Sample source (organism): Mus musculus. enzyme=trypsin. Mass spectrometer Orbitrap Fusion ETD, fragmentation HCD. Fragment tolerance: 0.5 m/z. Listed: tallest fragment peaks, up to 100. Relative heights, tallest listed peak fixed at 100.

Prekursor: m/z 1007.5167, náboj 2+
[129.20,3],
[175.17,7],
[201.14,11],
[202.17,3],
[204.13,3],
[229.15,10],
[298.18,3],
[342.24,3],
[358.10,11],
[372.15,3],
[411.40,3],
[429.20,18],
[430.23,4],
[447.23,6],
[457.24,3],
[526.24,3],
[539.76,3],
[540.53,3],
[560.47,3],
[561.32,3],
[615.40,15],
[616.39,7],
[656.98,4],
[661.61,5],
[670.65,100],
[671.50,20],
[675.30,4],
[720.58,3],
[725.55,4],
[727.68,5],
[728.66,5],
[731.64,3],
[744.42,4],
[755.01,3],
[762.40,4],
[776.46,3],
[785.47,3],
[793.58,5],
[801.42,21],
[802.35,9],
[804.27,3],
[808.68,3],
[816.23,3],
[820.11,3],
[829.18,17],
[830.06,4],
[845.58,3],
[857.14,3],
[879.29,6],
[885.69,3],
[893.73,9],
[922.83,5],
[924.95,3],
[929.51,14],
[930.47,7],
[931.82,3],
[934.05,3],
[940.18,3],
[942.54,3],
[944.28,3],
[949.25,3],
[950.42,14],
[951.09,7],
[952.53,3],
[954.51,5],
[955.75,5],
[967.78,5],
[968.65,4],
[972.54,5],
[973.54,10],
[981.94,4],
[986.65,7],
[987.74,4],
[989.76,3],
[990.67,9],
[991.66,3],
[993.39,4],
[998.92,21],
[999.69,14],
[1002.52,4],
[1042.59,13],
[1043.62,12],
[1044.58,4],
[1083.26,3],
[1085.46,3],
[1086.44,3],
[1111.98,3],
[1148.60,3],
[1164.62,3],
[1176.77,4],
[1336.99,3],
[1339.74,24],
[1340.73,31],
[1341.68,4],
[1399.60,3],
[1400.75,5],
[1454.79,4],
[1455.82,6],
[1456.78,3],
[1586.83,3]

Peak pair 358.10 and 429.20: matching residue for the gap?
The interval measures 71.10 and matches alanine (A), residue mass 71.04.

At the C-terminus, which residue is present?
Arginine, i.e. R.

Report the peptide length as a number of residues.
19 residues in total.

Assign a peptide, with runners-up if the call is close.
#1 DIEAMDPSILKGEPASGKR | 99%

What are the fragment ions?
175.17 y1, 447.23 y4, 615.40 y6, 801.42 y8, 929.51 y9, 1042.59 y10, 1339.74 y13, 670.65 y13^2, 1454.79 y14, 829.18 y16^2, 893.73 y17^2, 950.42 y18^2, 229.15 b2, 358.10 b3, 429.20 b4, 675.30 b6, 972.54 b9, 1085.46 b10, 1399.60 b13, 342.24 y3-H2O, 954.51 b9-H2O, 201.14 a2, 616.39 y6 isotope, 802.35 y8 isotope, 930.47 y9 isotope

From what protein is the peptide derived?
Vesicle-fusing ATPase (Nsf, P46460), residues 151 to 169.

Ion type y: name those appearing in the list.
y1, y4, y6, y8, y9, y10, y13, y14, y16, y17 and y18.

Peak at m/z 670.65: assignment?
At m/z 670.65: y13^2, corresponding to the last 13 residues (PSILKGEPASGKR), charge 2+.

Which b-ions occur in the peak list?
b2, b3, b4, b6, b9, b10 and b13.